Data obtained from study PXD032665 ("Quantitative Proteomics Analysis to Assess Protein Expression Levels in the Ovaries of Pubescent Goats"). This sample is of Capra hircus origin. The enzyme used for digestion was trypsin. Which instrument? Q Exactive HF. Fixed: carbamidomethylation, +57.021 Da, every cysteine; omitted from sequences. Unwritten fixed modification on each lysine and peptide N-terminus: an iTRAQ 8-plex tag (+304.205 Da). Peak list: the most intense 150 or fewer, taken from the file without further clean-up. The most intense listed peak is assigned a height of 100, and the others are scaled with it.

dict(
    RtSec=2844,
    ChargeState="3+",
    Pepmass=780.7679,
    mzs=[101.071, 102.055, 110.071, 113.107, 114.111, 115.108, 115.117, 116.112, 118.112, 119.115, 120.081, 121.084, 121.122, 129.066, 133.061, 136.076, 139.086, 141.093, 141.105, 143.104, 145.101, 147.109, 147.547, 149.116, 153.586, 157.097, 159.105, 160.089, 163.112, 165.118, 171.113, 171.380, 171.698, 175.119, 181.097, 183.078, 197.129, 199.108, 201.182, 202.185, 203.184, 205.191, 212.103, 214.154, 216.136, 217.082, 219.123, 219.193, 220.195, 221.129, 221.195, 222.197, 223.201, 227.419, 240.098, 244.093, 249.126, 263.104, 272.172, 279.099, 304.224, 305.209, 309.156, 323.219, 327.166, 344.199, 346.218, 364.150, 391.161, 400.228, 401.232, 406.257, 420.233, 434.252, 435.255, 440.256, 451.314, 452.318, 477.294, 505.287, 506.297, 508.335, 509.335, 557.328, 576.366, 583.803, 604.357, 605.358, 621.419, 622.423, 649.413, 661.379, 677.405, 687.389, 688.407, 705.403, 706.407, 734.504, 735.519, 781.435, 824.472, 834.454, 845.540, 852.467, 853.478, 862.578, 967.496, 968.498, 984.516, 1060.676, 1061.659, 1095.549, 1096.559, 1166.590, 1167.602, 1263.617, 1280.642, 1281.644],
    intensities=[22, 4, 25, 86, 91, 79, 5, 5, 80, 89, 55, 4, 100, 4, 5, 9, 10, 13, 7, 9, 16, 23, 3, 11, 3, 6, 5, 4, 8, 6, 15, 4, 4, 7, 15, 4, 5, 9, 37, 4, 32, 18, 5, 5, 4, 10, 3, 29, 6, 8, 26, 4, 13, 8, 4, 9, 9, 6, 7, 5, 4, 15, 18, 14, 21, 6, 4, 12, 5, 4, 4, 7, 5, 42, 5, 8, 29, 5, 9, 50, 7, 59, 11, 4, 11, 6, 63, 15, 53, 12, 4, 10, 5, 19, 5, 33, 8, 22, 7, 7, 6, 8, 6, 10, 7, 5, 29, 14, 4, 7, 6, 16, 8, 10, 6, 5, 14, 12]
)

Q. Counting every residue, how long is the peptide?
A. 16 residues.

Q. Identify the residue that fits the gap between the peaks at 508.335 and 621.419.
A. They sit 113.084 apart, and that matches leucine or isoleucine (L/I) (residue mass 113.084).

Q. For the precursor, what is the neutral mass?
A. 2339.282 Da, obtained as 3 × (m/z − 1.00728).

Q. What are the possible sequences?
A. EAVTFDQANPTQILGK - 99%

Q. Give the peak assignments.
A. 101.07 -> imm(Q), 102.06 -> imm(E), 113.11 -> reporter, 114.11 -> reporter, 115.11 -> reporter, 115.12 -> reporter, 116.11 -> reporter, 118.11 -> reporter, 119.12 -> reporter, 121.12 -> reporter, 171.11 -> int. AV, 181.10 -> int. PT-H2O, 199.11 -> int. PT, 212.10 -> int. NP, 244.09 -> int. DQ, 305.21 -> cleaved tag, 309.16 -> int. PTQ-H2O, 327.17 -> int. PTQ, 364.15 -> int. TFD, 391.16 -> int. FDQ, 406.26 -> a1, 434.25 -> b1, 435.26 -> b1 isotope, 451.31 -> y1, 452.32 -> y1 isotope, 477.29 -> a2, 505.29 -> b2, 508.34 -> y2, 509.34 -> y2 isotope, 576.37 -> a3, 604.36 -> b3, 605.36 -> b3 isotope, 621.42 -> y3, 622.42 -> y3 isotope, 677.41 -> a4, 687.39 -> b4-H2O, 705.40 -> b4, 706.41 -> b4 isotope, 734.50 -> y4, 824.47 -> a5, 834.45 -> b5-H2O, 845.54 -> y5-NH3, 852.47 -> b5, 853.48 -> b5 isotope, 967.50 -> b6, 968.50 -> b6 isotope, 1095.55 -> b7, 1096.56 -> b7 isotope, 1166.59 -> b8, 1167.60 -> b8 isotope, 1263.62 -> b9-NH3, 1280.64 -> b9, 1281.64 -> b9 isotope

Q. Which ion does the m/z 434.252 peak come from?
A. That's b1 at m/z 434.252, in other words the first residue (E), charge 1+.

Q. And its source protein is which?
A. Phospholipase A-2-activating protein (PLAA, A0A452ENB2), residues 540 to 555; the same sequence is also encoded elsewhere (other genes: 2).